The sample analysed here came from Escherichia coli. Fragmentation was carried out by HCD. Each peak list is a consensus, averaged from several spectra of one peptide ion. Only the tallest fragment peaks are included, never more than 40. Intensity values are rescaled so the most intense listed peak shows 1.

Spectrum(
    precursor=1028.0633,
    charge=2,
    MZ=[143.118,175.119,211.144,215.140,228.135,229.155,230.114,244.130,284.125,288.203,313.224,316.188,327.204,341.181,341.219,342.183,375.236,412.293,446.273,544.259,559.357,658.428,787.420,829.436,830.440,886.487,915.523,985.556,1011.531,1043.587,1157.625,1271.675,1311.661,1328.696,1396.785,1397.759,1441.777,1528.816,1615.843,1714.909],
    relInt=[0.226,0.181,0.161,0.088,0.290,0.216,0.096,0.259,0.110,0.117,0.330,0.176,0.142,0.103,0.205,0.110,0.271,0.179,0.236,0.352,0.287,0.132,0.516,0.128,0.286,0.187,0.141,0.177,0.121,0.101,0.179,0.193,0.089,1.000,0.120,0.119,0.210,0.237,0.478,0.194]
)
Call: GLGIVSSIGNNQQEVLASLR
ID confidence: high
Modifications: none | Chemical formula: C87H151N27O30 | Calculated mass: 2054.1120 Da | From protein: 3-oxoacyl-[acyl-carrier-protein] synthase 1 (fabB, P0A953) | Position in protein: 8-27 | Organism: Escherichia coli | Residues whose order the peaks leave open: G1-G3, Q13-E14
Labelled peaks: y1 175.12, y2 288.20, y3 375.24, y4 446.27, y5 559.36, y6 658.43, y8 915.52, y9 1043.59, y10 1157.63, y11 1271.68, y12 1328.70, y13 1441.78, y14 1528.82, y15 1615.84, y16 1714.91, b3 228.14, b4 341.22, y12-NH3 1311.66, a2 143.12, a4 313.22